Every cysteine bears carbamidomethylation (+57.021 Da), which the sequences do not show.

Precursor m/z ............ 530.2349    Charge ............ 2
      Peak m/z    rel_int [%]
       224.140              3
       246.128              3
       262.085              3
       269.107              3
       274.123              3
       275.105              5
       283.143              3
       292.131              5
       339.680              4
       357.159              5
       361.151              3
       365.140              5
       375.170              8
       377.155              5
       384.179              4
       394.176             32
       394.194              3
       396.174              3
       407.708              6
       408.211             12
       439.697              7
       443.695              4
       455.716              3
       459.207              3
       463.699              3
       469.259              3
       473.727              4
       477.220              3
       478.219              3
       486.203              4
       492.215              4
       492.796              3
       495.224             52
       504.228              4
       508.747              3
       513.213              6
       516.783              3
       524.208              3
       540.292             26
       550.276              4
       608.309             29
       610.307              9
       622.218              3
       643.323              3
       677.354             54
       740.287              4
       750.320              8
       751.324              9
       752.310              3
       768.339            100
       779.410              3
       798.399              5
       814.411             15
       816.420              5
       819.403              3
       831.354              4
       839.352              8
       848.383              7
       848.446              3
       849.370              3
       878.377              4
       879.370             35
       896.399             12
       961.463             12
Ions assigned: y3+ +CSK (394.176) | y4+ +T (495.224) | y5+ +L (608.309) | y6+ +C (768.339) | y7+ +Q (896.399) | b2+ +YQ (292.131) | y7-NH3+ (879.370) | y7-H2O++ (439.697) | b2-H2O+ (274.123) | b2-NH3+ (275.105) | int(TC) (262.085) | int(CLT-H2O) (357.159) | int(CLT) (375.170)
Proposed sequence: YQCLTCSK
P(correct): 0.99
Modified residues: only the fixed ones; Theoretical neutral mass: 1058.4525 Da; Mass error: +2.6 ppm; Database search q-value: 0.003; Precursor neutral mass: 1058.455 Da; Order not shown by the fragments: C6-K8
Probably mixed in: NMHHAFFR, 2+, precursor 530.25. Ions: y3+ (469.259) | y4+ (540.292) | y5+ (677.354) | y6+ (814.411)

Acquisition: The analysed material came from Adineta vaga. Sample conditions: material: whole animal soluble protein extract. For digestion, trypsin was used. What were the spectra measured on? timsTOF Pro.